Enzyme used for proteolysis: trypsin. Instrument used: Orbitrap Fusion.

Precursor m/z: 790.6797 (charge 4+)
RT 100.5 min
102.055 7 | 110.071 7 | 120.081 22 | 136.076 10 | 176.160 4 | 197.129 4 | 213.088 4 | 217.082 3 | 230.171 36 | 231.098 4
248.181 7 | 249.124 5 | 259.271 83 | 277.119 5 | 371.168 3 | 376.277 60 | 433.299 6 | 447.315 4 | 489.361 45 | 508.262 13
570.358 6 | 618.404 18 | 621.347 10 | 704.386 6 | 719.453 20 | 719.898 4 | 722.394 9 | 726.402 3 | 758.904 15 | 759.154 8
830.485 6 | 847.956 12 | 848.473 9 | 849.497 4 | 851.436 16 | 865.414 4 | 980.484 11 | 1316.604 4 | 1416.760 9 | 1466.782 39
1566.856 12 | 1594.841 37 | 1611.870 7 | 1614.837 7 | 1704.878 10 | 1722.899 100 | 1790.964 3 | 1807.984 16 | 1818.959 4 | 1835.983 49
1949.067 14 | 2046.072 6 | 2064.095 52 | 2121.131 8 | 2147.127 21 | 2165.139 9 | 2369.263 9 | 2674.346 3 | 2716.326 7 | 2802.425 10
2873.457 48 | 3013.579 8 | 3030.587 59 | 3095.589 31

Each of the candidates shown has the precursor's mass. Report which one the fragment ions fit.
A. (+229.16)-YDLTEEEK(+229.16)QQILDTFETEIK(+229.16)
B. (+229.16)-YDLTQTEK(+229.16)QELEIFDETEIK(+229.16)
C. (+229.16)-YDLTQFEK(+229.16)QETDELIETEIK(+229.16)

Candidate A, (+229.16)-YDLTEEEK(+229.16)QQILDTFETEIK(+229.16).

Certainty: 0.99
Peak labels: 102.055 is E immonium, 120.081 is F immonium, 136.076 is Y immonium, 213.088 is internal-TE-H2O, 217.082 is internal-DT, 230.171 is intact tag, 231.098 is internal-TE, 249.124 is internal-TF, 277.119 is internal-FE, 376.277 is y1, 489.361 is y2, 508.262 is b2, 618.404 is y3, 621.347 is b3, 704.386 is b4-H2O, 719.453 is y4, 722.394 is b4, 830.485 is y5-H2O, 851.436 is b5, 980.484 is b6, 1466.782 is b8, 1566.856 is a9, 1594.841 is b9, 1704.878 is b10-H2O, 1722.899 is b10, 1807.984 is a11, 1818.959 is b11-NH3, 1835.983 is b11, 1949.067 is b12, 2046.072 is b13-H2O, 2064.095 is b13, 2147.127 is b14-H2O, 2165.139 is b14